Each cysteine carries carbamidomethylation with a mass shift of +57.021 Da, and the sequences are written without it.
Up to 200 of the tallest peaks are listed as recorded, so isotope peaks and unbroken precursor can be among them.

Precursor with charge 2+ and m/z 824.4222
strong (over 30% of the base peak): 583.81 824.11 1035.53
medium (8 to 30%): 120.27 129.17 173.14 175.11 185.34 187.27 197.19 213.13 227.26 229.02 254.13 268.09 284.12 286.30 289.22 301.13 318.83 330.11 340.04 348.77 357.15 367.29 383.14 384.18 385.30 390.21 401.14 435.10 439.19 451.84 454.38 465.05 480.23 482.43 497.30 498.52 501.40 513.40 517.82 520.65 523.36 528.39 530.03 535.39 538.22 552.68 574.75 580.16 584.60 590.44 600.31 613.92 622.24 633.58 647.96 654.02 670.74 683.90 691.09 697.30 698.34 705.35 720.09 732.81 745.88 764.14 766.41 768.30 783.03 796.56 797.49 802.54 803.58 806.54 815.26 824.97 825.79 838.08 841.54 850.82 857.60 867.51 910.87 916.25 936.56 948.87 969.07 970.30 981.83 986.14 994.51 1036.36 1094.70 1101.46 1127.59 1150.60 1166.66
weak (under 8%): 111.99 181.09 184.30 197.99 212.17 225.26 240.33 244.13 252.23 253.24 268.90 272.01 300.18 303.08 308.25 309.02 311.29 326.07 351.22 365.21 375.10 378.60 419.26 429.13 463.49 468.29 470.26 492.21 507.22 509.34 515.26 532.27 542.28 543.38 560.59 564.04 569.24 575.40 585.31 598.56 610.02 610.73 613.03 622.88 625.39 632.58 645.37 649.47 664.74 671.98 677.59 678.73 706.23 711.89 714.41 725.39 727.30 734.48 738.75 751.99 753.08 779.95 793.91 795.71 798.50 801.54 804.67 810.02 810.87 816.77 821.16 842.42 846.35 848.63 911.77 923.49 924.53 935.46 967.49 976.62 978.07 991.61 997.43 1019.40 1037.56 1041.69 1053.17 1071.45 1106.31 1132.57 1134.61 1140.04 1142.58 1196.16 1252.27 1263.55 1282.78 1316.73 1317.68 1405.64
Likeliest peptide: LVATLDPATAYQDNR [high, 99%]
Modifications: none
Calculated mass: 1646.8264 Da
Mass error: +2.1 ppm
Measured neutral mass: 1646.830 Da
Order not fixed by the main ion series: L1-V2, P7-A8, A10-Y11, Q12-D13
Fragment annotation: 175.11 y1, 289.22 y2, 532.27 y4, 766.41 y6, 867.51 y7, 1035.53 y9, 1150.60 y10, 1263.55 y11, 213.13 b2, 284.12 b3, 498.52 b5, 1132.57 y10-H2O, 367.29 b4-H2O, 480.23 b5-H2O, 935.46 b10-H2O, 585.31 a6, 1036.36 y9 13C

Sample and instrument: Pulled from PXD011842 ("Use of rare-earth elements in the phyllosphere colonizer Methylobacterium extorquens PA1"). Taxonomy: Methylorubrum extorquens PA1. The sample: strain: PA1; material: bacterial cells. Enzyme used for proteolysis: trypsin. The measurements used Orbitrap Fusion as the mass spectrometer and HCD for fragmentation. Fragments were measured at unit resolution, so match them within 0.5 m/z.